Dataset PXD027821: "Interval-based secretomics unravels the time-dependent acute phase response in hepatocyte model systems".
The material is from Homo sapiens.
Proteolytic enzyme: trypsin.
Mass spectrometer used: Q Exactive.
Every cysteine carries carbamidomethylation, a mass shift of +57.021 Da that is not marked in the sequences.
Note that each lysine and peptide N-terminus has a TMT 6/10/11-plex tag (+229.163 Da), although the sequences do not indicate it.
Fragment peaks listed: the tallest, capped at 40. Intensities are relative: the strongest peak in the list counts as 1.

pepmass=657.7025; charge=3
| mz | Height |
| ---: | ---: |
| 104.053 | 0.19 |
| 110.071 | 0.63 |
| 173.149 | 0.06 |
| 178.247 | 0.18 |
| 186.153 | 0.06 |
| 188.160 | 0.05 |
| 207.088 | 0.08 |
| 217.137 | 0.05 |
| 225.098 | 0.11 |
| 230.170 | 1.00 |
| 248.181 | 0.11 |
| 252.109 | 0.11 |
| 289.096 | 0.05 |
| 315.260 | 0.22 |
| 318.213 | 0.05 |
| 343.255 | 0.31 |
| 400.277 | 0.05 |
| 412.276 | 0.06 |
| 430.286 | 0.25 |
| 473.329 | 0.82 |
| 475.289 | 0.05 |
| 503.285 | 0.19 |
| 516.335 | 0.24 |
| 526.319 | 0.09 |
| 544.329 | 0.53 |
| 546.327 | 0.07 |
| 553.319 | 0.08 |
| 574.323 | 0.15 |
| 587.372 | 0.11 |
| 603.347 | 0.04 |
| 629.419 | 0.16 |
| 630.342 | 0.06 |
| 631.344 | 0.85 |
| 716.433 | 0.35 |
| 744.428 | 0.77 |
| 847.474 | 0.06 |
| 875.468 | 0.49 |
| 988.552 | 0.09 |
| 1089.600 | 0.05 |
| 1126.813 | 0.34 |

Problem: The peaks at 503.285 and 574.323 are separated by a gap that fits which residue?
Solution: Taking the difference yields 71.038, in agreement with alanine (A), residue mass 71.037.

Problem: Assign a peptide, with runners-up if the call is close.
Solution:
* LCAGIMITASHNPK, high, 99%

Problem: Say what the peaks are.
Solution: Imm-M at 104.05 | Imm-H at 110.07 | SH-H2O internal at 207.09 | SH internal at 225.10 | whole tag at 230.17 | HN internal at 252.11 | CAG internal at 289.10 | a1 at 315.26 | b1 at 343.26 | y2 at 473.33 | a2 at 475.29 | b2 at 503.29 | a3 at 546.33 | b3 at 574.32 | y3 at 587.37 | a4 at 603.35 | b4 at 631.34 | a5 at 716.43 | b5 at 744.43 | a6 at 847.47 | b6 at 875.47 | b7 at 988.55 | b8 at 1089.60

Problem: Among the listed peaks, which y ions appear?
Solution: y2 and y3.

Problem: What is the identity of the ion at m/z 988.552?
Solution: The signal at m/z 988.552 is annotated b7: the first 7 residues (LCAGIMI), charge 1+.

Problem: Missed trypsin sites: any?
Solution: Zero.

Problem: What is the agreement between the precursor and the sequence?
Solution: Theoretical m/z = 657.7022, thus error = +0.5 ppm.